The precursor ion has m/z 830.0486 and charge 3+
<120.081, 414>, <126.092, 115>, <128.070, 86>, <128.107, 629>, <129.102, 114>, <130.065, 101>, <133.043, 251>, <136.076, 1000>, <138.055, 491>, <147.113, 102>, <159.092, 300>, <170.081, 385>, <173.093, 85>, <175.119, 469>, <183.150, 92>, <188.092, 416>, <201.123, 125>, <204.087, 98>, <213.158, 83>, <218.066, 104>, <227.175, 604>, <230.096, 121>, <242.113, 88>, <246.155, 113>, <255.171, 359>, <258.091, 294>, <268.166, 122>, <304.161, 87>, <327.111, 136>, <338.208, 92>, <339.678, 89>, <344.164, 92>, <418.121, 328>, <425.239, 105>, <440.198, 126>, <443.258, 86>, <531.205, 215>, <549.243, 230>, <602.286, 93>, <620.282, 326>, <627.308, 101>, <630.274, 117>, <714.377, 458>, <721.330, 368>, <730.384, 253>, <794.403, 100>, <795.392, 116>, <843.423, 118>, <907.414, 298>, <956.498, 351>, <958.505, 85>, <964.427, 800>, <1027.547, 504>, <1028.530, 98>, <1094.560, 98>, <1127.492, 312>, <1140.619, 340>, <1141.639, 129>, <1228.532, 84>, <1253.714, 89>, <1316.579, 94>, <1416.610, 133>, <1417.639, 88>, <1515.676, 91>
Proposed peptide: [Acetyl]-LVTSPC[Carbamidomethyl]C[Carbamidomethyl]IVTSTYGWTANMER [99%]
Modifications: acetylation on the N-terminus, carbamidomethylation on C6 and carbamidomethylation on C7 | Theoretical neutral mass: 2487.1233 Da | Bonds covered: 13 of 20 | Species: Homo sapiens | Observed mass: 2487.124 Da | Residues whose order the peaks leave open: L1-V2, T3-S4, P5-I8, T10-S11, N18-M19
Fragment annotation: {"a1": 128.107, "imm(C(cam))": 133.043, "imm(Y)": 136.076, "imm(W)": 159.092, "internal TA": 173.093, "y1": 175.119, "internal VT": 201.123, "internal IV": 213.158, "a2": 227.175, "internal PC[Carbamidomethyl]-CO": 230.096, "b2": 255.171, "internal PC[Carbamidomethyl]": 258.091, "y2": 304.161, "b3-H2O": 338.208, "internal PC[Carbamidomethyl]C[Carbamidomethyl]": 418.121, "b4-H2O": 425.239, "b4": 443.258, "internal PC[Carbamidomethyl]C[Carbamidomethyl]I": 531.205, "y4": 549.243, "y5": 620.282, "internal PC[Carbamidomethyl]C[Carbamidomethyl]IV": 630.274, "y6": 721.330, "y7": 907.414, "y8": 964.427, "y9": 1127.492, "y10": 1228.532, "y12": 1416.610, "y13": 1515.676}

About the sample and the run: Species: Homo sapiens. Recorded for this sample: material: ejaculated spermatozoa. Digested with trypsin. The experiment used HCD for fragmentation.